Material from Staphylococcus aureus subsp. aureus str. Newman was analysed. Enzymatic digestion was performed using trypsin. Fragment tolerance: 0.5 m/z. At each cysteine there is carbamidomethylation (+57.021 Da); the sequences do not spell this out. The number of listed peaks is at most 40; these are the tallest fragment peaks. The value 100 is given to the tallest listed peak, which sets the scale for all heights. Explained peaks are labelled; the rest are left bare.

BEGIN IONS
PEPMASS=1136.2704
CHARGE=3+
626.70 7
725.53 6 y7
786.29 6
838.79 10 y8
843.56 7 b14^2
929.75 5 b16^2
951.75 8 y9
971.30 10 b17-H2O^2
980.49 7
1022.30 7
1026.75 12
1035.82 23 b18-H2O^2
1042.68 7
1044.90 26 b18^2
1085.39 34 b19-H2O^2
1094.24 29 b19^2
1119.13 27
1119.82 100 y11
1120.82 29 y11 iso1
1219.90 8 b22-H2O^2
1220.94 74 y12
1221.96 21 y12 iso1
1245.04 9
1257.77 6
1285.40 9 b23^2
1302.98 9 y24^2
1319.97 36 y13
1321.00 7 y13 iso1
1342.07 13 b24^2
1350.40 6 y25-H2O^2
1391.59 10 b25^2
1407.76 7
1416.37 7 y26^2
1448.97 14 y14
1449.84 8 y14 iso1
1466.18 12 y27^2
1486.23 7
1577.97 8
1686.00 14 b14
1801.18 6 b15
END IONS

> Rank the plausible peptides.
EYAIVNLDQLNK[+8.0142]FEDGTEVTPALLVESGVVK[+8.0142], firm

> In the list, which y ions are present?
y7, y8, y9, y11, y12, y13, y14, y24, y26 and y27.

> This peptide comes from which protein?
Large ribosomal subunit protein uL15 (rplO, A6QJ73), residues 73 to 103.